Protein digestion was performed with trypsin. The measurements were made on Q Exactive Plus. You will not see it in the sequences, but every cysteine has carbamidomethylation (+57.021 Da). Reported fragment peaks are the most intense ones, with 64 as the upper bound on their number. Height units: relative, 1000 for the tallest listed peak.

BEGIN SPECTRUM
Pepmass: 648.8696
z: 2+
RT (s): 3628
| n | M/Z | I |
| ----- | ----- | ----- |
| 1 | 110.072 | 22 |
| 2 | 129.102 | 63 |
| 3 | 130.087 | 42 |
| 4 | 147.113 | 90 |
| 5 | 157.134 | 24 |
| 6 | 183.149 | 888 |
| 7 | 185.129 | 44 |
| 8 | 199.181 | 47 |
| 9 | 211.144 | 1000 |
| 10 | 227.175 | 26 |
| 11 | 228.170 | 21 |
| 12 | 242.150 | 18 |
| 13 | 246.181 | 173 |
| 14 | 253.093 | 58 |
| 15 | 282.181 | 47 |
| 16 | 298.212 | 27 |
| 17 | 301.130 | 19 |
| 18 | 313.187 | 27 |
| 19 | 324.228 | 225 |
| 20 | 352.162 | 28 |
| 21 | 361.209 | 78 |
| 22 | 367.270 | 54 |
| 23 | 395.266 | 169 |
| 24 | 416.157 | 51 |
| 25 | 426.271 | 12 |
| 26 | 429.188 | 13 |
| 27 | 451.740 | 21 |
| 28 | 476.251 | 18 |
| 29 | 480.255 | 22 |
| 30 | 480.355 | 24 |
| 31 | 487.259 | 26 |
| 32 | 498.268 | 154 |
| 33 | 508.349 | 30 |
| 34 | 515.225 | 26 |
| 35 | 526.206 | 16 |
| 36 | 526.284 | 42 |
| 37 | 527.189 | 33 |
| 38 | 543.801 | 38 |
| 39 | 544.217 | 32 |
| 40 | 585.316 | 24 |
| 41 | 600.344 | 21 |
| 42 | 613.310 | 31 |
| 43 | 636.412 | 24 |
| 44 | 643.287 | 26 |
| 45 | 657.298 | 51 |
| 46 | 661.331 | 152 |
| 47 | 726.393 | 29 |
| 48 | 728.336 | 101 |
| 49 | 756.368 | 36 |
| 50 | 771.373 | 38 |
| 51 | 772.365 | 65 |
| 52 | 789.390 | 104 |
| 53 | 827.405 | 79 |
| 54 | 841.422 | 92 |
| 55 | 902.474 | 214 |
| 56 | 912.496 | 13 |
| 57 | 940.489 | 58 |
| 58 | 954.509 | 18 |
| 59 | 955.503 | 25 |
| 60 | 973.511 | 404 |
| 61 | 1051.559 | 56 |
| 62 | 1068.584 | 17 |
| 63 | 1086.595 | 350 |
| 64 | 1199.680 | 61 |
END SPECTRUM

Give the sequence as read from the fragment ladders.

The precursor ion at m/z 648.8696 carries charge 2+, so its neutral mass is 1295.725 Da.

y ladder, read from the C-terminal end, beginning with water plus a proton (19.018):
y1 147.113: +128.095 = K
y2 246.181: +99.068 = V
y3 361.209: +115.028 = D
y4 498.268: +137.059 = H
y5 661.331: +163.063 = Y
y6 789.390: +128.059 = Q
y7 902.474: +113.084 = L/I
y8 973.511: +71.037 = A
y9 1086.595: +113.084 = L/I
y10 1199.680: +113.085 = L/I
Gap from the last y ion to MH+: 97.05 = P

The b ladder begins at 1.007 (a proton) and is read from the N-terminus:
b2 211.144: +210.137 = a gap that fits L/I + P (order open)
b3 324.228: +113.084 = L/I
b4 395.266: +71.038 = A
b5 508.349: +113.083 = L/I
b6 636.412: +128.063 = Q
b 1051.559: +415.147 = a gap, not read here
Remaining mass between the last b ion and MH+ - H2O: 227.16 = a gap that fits K + V (order open)

The matched peptide reads PLIALQYHDVK and has a calculated mass of 1295.724 Da. These steps cannot tell L from I.

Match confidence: near certain
Peak assignments: 110.072 -> imm H | 129.102 -> y1-H2O | 130.087 -> y1-NH3 | 147.113 -> y1 | 157.134 -> int(IA-CO) | 183.149 -> a2 | 185.129 -> int(IA) | 199.181 -> int(LI-CO) | 211.144 -> b2 | 227.175 -> int(LI) | 228.170 -> y2-H2O | 242.150 -> int(LQ) | 246.181 -> y2 | 253.093 -> int(HD) | 298.212 -> int(LIA) | 301.130 -> int(YH) | 313.187 -> int(ALQ) | 324.228 -> b3 | 352.162 -> int(HDV) | 361.209 -> y3 | 367.270 -> a4 | 395.266 -> b4 | 416.157 -> int(YHD) | 426.271 -> int(IALQ) | 429.188 -> int(QYH) | 451.740 -> y7^2+ | 476.251 -> int(ALQY) | 480.255 -> y4-H2O | 480.355 -> a5 | 487.259 -> y8^2+ | 498.268 -> y4 | 508.349 -> b5 | 515.225 -> int(YHDV) | 526.284 -> b9^2+ | 543.801 -> y9^2+ | 544.217 -> int(QYHD) | 600.344 -> y10^2+ | 636.412 -> b6 | 661.331 -> y5 | 771.373 -> y6-H2O | 772.365 -> y6-NH3 | 789.390 -> y6 | 902.474 -> y7 | 955.503 -> y8-H2O | 973.511 -> y8 | 1051.559 -> b9 | 1068.584 -> y9-H2O | 1086.595 -> y9 | 1199.680 -> y10